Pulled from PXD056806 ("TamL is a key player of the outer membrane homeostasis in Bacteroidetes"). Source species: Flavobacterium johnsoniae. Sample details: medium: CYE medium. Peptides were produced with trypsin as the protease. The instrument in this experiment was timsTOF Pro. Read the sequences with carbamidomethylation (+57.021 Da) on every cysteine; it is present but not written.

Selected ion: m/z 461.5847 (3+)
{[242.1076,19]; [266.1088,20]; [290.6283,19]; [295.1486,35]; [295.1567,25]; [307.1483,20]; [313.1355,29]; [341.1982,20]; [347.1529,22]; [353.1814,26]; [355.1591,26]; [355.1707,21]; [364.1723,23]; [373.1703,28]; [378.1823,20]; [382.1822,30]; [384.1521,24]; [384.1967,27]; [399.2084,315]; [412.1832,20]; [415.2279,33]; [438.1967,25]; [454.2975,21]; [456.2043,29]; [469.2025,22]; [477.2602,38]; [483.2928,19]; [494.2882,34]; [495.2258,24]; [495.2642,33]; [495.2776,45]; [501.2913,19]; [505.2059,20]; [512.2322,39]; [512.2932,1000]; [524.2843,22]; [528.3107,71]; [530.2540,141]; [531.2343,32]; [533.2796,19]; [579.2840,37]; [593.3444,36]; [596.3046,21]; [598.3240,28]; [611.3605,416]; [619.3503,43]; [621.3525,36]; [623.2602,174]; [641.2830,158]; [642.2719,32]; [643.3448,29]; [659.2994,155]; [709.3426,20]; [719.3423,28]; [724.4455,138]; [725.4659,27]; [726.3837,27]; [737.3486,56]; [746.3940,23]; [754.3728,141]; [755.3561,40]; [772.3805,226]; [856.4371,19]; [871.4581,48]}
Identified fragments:
295.1486 → y(2)-NH3
355.1591 → b(3)-H2O
373.1703 → b(3)
378.1823 → b(7)-NH3^2+
382.1822 → y(3)-NH3
399.2084 → y(3)
415.2279 → internal-KTGQ
454.2975 → internal-QLVL
456.2043 → b(4)-H2O
495.2642 → y(4)-NH3
512.2932 → y(4)
531.2343 → b(5)
593.3444 → y(5)-H2O
596.3046 → b(11)-NH3^2+
611.3605 → y(5)
641.2830 → b(6)-H2O
642.2719 → b(6)-NH3
659.2994 → b(6)
724.4455 → y(6)
754.3728 → b(7)-H2O
755.3561 → b(7)-NH3
772.3805 → b(7)
871.4581 → b(8)
Rank 1: EDKTGQLVLSHR (confidence 99%)
Mods: none
Molecular formula: C58H99N19O20
Theoretical neutral mass: 1381.7314 Da
Precursor mass error: +0.6 ppm
Cleavages seen: 6 of 11